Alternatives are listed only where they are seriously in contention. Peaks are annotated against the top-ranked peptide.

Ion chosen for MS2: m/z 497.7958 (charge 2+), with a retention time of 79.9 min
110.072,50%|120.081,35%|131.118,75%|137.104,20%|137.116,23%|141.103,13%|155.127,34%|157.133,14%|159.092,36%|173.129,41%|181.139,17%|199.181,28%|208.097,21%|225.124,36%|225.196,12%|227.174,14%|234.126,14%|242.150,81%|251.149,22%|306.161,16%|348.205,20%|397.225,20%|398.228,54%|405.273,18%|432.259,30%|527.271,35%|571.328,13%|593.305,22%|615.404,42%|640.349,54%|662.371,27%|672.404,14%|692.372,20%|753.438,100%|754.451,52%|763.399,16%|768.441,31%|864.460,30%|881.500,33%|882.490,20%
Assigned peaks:
y1 +K(+8) 155.127
y3 +GW 398.228
y4 +E 527.271
y5 +L 640.349
y6 +I 753.438
y7 +Q 881.500
b2 +IQ 242.150
y1-H2O 137.116
b2-NH3 225.124
imm. W 159.092
Peptide candidates:
1. IQILEGWK(+8) (prob. 0.99)
PTMs: a heavy SILAC label on K8
Calculated mass: 993.5739 Da
Precursor mass error: +3.2 ppm
Explained intensity: 39%
Source protein: NAD(P)H dehydrogenase [quinone] 1 (NQO1, P15559)
Location: 202-209
Taxon: Homo sapiens
Measured neutral mass: 993.577 Da
Order not fixed by the main ion series: G6-W7

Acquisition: The material is from Homo sapiens. Experimental condition: strain: SNU-1; material: cells; health: stomach cancer; fraction: fraction 7. Digestion was done with trypsin. The fragmentation method was HCD, and the measurements were made on Q Exactive.